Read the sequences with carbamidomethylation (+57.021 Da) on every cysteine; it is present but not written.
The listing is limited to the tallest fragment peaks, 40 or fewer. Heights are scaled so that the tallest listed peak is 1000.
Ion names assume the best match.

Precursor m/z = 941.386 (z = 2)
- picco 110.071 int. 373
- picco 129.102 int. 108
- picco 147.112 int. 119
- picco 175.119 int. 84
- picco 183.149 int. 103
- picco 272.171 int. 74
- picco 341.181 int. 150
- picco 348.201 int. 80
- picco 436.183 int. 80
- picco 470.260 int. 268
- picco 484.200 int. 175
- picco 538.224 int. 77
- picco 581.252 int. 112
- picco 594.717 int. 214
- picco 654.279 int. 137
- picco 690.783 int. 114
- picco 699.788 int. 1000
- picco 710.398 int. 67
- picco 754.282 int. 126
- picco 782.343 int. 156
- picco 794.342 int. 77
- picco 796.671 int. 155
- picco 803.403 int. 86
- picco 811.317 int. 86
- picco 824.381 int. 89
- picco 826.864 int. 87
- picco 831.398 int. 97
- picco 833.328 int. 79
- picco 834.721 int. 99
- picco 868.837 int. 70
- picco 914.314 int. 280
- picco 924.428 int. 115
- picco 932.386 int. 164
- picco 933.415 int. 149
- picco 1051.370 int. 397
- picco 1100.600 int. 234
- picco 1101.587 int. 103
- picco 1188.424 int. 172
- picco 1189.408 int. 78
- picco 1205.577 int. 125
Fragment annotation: 110.071: imm(H), 129.102: y(1)-H2O, 147.112: y(1), 348.201: int PLH, 436.183: y(3), 484.200: b(5), 581.252: b(6), 594.717: y(9)^2, 690.783: y(11)-H2O^2, 699.788: y(11)^2, 754.282: y(6), 803.403: a(8), 831.398: b(8), 914.314: y(7), 932.386: prec-H2O^2, 1051.370: y(8), 1188.424: y(9)
Putative IDs:
- [-17.0265]-QGSLDPLHHCGTCCEK [almost certain]
Modified residues: cyclisation to pyroglutamate on the N-terminus | Monoisotopic mass: 1880.7604 Da | From protein: Testis-expressed protein 35 (TEX35, Q5T0J7) | Protein positions: 168-183 | Order not fixed by the main ion series: Q1-D5, G11-C13, C14-E15

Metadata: The sample material stems from Homo sapiens. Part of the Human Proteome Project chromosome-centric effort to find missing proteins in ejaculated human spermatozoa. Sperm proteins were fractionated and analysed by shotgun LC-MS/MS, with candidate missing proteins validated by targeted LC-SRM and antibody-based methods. Sample details: material: ejaculated spermatozoa. Digest: trypsin. For these spectra the fragmentation method was HCD.